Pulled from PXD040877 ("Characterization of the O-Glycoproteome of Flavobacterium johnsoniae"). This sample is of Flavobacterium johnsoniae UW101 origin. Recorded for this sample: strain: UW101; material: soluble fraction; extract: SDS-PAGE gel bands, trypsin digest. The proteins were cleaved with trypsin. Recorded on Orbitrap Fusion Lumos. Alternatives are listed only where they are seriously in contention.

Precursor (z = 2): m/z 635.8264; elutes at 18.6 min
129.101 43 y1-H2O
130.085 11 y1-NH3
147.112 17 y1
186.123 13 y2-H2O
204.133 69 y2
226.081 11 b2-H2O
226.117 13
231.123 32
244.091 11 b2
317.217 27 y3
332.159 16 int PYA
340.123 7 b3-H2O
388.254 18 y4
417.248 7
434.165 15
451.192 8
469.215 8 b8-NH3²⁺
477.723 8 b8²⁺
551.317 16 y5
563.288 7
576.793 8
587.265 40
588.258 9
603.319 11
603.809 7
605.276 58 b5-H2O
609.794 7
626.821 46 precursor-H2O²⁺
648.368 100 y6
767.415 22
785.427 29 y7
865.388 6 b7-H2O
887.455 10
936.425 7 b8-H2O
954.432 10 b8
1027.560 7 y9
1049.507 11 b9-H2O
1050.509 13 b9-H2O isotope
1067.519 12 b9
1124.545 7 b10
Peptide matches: {"ENNKHPYALGK": 0.99}
Mods: none
Monoisotopic mass: 1269.6466 Da
Explained intensity: 75%
Backbone bonds with an ion: 8 of 10
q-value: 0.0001
Protein: histidine kinase (Fjoh_3789, A5FDB3)
Protein positions: 81-91
Order taken from the database: E1-N2, N3-K4